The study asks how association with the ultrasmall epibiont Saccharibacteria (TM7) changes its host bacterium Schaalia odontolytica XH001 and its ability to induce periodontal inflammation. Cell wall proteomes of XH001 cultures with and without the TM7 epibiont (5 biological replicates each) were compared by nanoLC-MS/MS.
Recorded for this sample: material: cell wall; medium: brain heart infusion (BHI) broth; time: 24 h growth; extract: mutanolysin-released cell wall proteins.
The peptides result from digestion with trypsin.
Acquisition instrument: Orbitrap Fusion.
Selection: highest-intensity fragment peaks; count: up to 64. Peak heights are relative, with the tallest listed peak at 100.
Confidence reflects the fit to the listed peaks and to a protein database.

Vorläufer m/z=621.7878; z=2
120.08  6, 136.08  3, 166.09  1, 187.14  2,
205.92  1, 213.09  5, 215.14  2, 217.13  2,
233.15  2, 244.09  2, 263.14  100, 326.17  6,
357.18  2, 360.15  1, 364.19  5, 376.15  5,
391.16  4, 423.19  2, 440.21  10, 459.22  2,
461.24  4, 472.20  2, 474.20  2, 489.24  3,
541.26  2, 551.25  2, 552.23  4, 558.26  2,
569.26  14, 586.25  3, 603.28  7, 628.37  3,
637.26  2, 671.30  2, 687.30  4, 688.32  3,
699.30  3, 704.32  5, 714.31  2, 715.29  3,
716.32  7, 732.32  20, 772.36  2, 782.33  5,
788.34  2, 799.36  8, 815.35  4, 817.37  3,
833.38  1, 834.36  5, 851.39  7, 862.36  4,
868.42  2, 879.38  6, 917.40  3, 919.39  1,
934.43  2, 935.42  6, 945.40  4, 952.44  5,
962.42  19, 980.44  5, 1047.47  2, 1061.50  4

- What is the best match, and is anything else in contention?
  1) YPDLNEFTPF, confident, 99%

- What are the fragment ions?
  - Imm-F, 120.08
- Imm-Y, 136.08
- y1, 166.09
- int(PD), 213.09
- int(NE), 244.09
- y2, 263.14
- int(PDL), 326.17
- int(LNE), 357.18
- y3, 364.19
- b3, 376.15
- int(NEF), 391.16
- int(PDLN), 440.21
- a4, 461.24
- int(DLNE), 472.20
- b4, 489.24
- int(PDLNE), 569.26
- b5-NH3, 586.25
- b5, 603.28
- a6, 704.32
- b6-H2O, 714.31
- b6-NH3, 715.29
- int(PDLNEF), 716.32
- b6, 732.32
- a7, 851.39
- b7-NH3, 862.36
- b7, 879.38
- a8, 952.44
- b8-H2O, 962.42
- b8, 980.44
- y9-H2O, 1061.50

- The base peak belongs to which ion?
  The annotation at m/z 263.14 is y2, which stands for the last 2 residues (PF), charge 1+.

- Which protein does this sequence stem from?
  Elongation factor Tu (tuf, A0A6N2SEV4), residues 40 to 49.

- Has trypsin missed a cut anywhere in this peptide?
  No.

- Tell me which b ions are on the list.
  b3, b4, b5, b6, b7 and b8.